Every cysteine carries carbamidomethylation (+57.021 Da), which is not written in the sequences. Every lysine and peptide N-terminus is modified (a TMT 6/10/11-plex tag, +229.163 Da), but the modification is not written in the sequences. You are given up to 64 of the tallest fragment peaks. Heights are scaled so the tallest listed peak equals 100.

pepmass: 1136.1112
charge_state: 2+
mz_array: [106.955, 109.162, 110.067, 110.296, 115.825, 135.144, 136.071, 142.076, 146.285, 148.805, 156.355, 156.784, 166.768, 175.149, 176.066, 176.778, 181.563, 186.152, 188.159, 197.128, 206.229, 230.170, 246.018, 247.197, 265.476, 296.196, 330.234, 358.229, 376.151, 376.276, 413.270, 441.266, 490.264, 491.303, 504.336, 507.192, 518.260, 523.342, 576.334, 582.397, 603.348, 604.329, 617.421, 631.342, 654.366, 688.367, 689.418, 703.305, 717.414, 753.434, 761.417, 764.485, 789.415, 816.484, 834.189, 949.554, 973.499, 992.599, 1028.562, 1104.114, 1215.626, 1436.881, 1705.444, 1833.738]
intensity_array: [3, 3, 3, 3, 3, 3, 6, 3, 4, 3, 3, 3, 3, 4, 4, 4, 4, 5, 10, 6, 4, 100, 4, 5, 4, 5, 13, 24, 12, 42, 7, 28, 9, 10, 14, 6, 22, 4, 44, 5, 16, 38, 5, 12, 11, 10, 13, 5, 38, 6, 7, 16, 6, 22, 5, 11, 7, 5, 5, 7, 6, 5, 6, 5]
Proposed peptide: QCIGTM[Oxidation]TIEIDFLQK
Estimated confidence: 99%
Mods: oxidation on M6; Molecular formula: C94[13C]8H169N21[15N]2O30S2; Calculated mass: 2270.2056 Da; Intensity explained: 46%; Cleavages seen: 10 of 14; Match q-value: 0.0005; Protein's organism: Homo sapiens; Observed mass: 2270.208 Da
Ions assigned: 230.170 -> whole tag | 330.234 -> a1 | 358.229 -> b1 | 376.276 -> y1 | 490.264 -> a2 | 504.336 -> y2 | 518.260 -> b2 | 603.348 -> a3 | 617.421 -> y3 | 631.342 -> b3 | 688.367 -> b4 | 761.417 -> a5 | 764.485 -> y4 | 789.415 -> b5 | 973.499 -> b7-CH4SO | 992.599 -> y6 | 1104.114 -> precursor-CH4SO++ | 1215.626 -> b9-CH4SO

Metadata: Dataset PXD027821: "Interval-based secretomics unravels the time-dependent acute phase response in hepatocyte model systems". Sample from Homo sapiens. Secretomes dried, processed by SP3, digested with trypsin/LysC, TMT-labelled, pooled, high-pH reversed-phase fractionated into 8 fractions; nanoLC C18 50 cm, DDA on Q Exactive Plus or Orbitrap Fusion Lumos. Sample conditions: material: secretome (cell culture supernatant). Enzymatic digestion was performed using trypsin.